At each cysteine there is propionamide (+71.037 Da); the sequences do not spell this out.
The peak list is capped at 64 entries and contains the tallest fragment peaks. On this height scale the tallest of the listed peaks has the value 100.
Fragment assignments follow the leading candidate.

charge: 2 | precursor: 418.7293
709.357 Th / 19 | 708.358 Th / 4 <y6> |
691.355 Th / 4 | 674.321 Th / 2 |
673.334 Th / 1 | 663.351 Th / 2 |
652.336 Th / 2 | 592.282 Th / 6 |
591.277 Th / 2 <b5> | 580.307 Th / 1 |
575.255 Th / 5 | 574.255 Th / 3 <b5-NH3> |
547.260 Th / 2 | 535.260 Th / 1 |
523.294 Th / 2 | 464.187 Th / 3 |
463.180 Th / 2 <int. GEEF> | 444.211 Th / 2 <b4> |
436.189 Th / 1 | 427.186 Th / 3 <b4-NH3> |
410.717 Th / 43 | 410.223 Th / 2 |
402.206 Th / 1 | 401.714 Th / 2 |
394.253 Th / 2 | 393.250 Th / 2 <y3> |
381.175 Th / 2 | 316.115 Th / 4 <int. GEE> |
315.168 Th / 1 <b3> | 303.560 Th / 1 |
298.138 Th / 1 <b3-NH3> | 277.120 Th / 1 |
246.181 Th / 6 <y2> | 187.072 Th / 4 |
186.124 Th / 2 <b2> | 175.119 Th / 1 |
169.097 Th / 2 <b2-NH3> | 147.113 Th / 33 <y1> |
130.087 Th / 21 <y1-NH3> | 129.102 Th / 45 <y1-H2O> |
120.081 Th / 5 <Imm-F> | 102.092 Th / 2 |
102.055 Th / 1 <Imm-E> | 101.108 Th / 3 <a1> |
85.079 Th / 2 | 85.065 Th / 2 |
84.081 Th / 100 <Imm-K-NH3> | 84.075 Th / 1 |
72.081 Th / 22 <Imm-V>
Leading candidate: KGEEFVK
Confidence: confident
Could also be: -
Modifications: none; Theoretical neutral mass: 835.4440 Da; Mass error: +0.1 ppm; Share of listed intensity explained: 70%; Neutral mass: 835.444 Da; Order not fixed by the main ion series: none

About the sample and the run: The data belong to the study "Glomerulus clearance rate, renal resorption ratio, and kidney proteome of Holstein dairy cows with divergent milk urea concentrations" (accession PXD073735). Source organism: Bos taurus. The sample: strain: German Holstein; material: kidney cortex and medulla; medium: total mixed ration, 15% crude protein. Protein cleavage by trypsin. Tandem mass spectra were obtained on Q Exactive HF.